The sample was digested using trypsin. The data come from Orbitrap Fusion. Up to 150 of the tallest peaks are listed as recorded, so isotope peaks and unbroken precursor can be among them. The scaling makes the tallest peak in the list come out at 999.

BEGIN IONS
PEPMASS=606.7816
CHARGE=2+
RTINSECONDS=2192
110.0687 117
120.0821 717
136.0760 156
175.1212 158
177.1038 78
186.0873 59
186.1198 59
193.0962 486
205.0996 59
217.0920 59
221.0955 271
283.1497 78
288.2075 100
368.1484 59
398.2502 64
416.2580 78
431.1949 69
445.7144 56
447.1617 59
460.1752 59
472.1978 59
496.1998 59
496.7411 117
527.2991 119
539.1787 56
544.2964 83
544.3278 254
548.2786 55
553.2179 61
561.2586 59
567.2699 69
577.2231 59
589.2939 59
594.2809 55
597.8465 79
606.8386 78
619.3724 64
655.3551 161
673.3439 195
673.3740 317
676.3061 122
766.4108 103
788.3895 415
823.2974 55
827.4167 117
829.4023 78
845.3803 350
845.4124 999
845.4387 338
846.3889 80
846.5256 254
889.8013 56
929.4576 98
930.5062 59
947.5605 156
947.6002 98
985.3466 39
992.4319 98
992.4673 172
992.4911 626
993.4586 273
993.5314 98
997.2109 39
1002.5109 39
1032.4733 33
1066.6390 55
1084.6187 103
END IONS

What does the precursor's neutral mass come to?
1211.549 Da, from (m/z − 1.00728) × 2.

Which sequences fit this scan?
GYFGDEQQIR
ID confidence: 0.99
Not ruled out: -

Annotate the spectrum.
F immonium: 120.0821
Y immonium: 136.0760
y1+: 175.1212
internal FG-CO: 177.1038
a2+: 193.0962
internal FG: 205.0996
b2+: 221.0955
y2+: 288.2075
y3+: 416.2580
y8++: 496.7411
y4-NH3+: 527.2991
y4+: 544.3278
y5-H2O+: 655.3551
y5+: 673.3740
y6+: 788.3895
y7-H2O+: 827.4167
y7+: 845.4124
y8+: 992.4911

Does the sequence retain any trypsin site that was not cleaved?
There are none.

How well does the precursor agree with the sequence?
Expected m/z 606.7858; deviation -7.0 ppm.

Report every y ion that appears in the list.
y1, y2, y3, y4, y5, y6, y7 and y8.

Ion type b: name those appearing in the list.
b2.